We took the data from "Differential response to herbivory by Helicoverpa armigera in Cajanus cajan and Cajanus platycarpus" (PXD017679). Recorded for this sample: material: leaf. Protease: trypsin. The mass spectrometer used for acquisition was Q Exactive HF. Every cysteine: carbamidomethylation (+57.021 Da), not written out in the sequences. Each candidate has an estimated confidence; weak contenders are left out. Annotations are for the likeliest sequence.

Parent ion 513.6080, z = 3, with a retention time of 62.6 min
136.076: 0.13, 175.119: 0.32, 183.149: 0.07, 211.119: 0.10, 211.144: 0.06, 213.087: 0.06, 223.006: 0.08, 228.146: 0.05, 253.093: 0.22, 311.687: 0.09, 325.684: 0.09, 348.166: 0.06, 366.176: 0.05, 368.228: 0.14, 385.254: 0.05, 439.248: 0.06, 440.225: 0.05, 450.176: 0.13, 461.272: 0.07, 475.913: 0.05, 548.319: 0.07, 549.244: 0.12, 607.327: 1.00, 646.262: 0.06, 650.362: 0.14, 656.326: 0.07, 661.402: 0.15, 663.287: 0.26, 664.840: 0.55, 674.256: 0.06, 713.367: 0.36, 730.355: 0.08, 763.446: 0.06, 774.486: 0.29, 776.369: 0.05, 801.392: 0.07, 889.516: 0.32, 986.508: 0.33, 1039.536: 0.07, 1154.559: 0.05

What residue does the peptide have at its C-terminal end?
Arginine (R).

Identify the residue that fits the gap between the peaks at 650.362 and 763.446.
The match is leucine or isoleucine (L/I): gap 113.084, residue mass 113.084.

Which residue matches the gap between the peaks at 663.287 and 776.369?
The interval measures 113.082 and matches leucine or isoleucine (L/I), residue mass 113.084.

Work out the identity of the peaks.
175.12 [y(1) +R], 450.18 [y(3) +CD], 549.24 [y(4) +V], 663.29 [y(5) +N], 776.37 [y(6) +I], 986.51 [y(8) +PL], 607.33 [y(10)++ +AR], 664.84 [y(11)++ +D], 713.37 [y(12)++ +P], 475.91 [y(12)+++], 211.14 [b(2) +LP], 650.36 [b(6)], 325.68 [b(6)++], 763.45 [b(7) +L], 646.26 [y(5)-NH3], 656.33 [y(11)-NH3++], 183.15 [a(2)], 213.09 [int(PD)], 228.15 [int(AR)], 440.23 [int(PDAR)]

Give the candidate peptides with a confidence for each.
LPDARPLINVCDR, probability 99%
Probable second peptide in the scan: HDILYPIR, charge 2, m/z 513.79; its peaks: 253.09 [b(2)], 366.18 [b(3)], 385.25 [y(3)], 548.32 [y(4)], 661.40 [y(5)], 774.49 [y(6)], 889.52 [y(7)]